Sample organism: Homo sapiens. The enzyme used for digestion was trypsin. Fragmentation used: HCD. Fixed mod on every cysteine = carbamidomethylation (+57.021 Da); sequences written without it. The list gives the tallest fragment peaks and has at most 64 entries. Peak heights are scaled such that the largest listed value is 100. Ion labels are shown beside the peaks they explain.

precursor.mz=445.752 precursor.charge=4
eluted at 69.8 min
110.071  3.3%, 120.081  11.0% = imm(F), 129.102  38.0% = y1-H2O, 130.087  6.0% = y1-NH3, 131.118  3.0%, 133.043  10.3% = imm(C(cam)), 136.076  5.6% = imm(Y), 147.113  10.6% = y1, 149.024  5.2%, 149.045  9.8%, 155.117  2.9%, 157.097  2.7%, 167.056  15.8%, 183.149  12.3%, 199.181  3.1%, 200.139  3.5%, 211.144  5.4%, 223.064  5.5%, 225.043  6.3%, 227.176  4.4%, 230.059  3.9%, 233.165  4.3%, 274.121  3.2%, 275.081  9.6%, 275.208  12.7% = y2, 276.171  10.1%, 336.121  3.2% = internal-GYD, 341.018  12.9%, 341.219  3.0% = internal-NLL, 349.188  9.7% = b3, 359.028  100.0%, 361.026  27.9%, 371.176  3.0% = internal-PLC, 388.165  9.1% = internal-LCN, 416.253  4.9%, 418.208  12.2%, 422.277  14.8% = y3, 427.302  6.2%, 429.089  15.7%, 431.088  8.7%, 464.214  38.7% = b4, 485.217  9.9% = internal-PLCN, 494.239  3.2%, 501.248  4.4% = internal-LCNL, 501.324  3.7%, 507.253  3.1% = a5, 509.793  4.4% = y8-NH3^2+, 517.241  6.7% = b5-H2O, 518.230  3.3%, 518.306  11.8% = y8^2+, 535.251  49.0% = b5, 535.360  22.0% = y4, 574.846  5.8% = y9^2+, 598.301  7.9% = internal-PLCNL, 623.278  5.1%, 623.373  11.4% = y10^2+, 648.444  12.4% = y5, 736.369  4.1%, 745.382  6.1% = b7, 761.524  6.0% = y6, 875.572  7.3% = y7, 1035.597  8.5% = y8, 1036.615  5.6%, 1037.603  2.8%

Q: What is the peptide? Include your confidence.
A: KGYDAPLCNLLLFKK - very high, 99%

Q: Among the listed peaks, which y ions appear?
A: y1, y2, y3, y4, y5, y6, y7, y8, y9 and y10.

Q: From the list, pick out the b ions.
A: b3, b4, b5 and b7.

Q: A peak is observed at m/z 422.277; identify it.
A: You are looking at y3 at m/z 422.277, which corresponds to the last 3 residues (FKK), charge 1+.

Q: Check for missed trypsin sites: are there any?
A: Number missed: 2, directly after K1 and K14.